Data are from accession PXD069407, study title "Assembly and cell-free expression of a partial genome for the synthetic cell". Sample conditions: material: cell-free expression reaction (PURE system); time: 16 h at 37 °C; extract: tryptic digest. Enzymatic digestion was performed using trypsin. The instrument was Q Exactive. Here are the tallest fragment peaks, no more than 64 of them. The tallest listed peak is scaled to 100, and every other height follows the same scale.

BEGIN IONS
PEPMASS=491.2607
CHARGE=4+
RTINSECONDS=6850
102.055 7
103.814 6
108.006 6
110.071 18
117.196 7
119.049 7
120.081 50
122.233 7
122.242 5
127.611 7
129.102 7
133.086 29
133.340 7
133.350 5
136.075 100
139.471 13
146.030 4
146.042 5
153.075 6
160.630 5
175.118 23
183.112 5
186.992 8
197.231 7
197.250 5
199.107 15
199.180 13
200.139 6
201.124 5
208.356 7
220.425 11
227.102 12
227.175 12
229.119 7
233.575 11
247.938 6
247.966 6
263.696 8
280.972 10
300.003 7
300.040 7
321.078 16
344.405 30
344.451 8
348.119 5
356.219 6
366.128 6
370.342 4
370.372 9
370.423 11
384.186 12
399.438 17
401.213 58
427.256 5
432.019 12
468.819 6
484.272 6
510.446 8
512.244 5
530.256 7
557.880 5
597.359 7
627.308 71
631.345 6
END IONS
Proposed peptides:
#1 ILELAGFLDSYIPEPER	90%
Mods: none
Formula: C91H140N20O28
Monoisotopic mass: 1961.0146 Da
Error: -0.5 ppm
Matched intensity: 53%
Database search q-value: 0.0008
Order not shown by the fragments: L4-G6, F7-I12, P15-E16
Peak annotations: 102.055 [imm E], 120.081 [imm F], 136.075 [imm Y], 175.118 [y1], 199.107 [internal PE-CO], 199.180 [a2], 201.124 [internal LD-CO], 227.102 [internal PE], 227.175 [b2], 229.119 [internal LD], 348.119 [internal DSY-H2O], 356.219 [b3], 366.128 [internal DSY], 384.186 [y3-NH3], 401.213 [y3], 427.256 [internal LELA], 512.244 [y4-H2O], 530.256 [y4], 597.359 [b6], 627.308 [y5]